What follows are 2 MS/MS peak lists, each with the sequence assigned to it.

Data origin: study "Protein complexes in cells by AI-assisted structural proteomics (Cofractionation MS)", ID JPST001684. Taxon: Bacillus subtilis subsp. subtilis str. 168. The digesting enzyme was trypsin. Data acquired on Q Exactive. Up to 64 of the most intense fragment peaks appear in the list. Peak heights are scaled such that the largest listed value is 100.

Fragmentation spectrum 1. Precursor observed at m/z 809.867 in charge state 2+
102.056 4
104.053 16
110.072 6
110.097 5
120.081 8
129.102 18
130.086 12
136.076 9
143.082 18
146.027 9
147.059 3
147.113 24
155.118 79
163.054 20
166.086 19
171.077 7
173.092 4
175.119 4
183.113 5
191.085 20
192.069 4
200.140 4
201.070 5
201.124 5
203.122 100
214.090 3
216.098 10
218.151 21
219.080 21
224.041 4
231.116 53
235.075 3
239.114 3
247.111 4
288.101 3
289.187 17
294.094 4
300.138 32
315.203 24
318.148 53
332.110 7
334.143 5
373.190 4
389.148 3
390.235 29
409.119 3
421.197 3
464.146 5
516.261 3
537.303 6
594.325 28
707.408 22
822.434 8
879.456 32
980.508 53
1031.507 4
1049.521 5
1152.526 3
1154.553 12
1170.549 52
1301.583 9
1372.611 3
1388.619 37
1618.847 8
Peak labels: 147.113 is y1 +K, 218.151 is y2 +A, 289.187 is y3 +A, 390.235 is y4 +T, 537.303 is y5 +F, 594.325 is y6 +G, 707.408 is y7 +L, 822.434 is y8 +D, 879.456 is y9 +G, 980.508 is y10 +T, 1154.553 is y11 +C[+71.0371], 1301.583 is y12 +M[+15.9949], 1388.619 is y13 +S, 231.116 is b2 +VM, 318.148 is b3 +S, 129.102 is y1-H2O, 130.086 is y1-NH3, 200.140 is y2-H2O, 201.124 is y2-NH3, 300.138 is b3-H2O, 203.122 is a2, 143.082 is internal AA, 173.092 is internal TA, 191.085 is internal MS-CO, 201.070 is internal MS-H2O, 219.080 is internal MS, 235.075 is internal SM[+15.9949], 409.119 is internal SM[+15.9949]C[+71.0371], 104.053 is Imm-M, 120.081 is Imm-F
Candidates:
* VMSM[+15.9949]C[+71.0371]TGDLGFTAAK (prob. 0.90)

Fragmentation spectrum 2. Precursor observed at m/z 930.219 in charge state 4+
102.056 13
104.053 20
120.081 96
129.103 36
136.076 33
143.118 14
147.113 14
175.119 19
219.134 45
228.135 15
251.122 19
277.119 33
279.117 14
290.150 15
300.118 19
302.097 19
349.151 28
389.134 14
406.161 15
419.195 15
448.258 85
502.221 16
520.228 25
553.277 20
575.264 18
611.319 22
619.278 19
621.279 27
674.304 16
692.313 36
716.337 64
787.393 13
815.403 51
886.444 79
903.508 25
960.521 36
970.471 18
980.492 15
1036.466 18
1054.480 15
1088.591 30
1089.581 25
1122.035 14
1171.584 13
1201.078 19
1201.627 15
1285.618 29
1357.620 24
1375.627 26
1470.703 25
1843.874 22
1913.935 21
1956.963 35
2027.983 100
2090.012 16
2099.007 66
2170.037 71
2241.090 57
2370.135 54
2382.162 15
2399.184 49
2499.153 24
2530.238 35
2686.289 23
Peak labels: 175.119 is y1 +R, 553.277 is y4 +NYT, 716.337 is y5 +Y, 815.403 is y6 +V, 886.444 is y7 +A, 1285.618 is y11, 1843.874 is y16, 1956.963 is y17 +L, 2027.983 is y18 +A, 1171.584 is y21 2+ +SNI, 2399.184 is y22 +G, 2530.238 is y23 +M, 2686.289 is y25 +GV, 279.117 is b2 +MF, 1089.581 is b11, 970.471 is y17-NH3 2+, 2382.162 is y22-NH3, 575.264 is b5-H2O, 251.122 is a2, 228.135 is internal NI, 349.151 is internal FNS, 102.056 is Imm-E, 104.053 is Imm-M, 120.081 is Imm-F, 136.076 is Imm-Y
Candidates:
* MFNSIGVIGLGVMGSNIALNMANKGENVAVYNYTR (prob. 0.90)
Cleavages seen: 15 of 34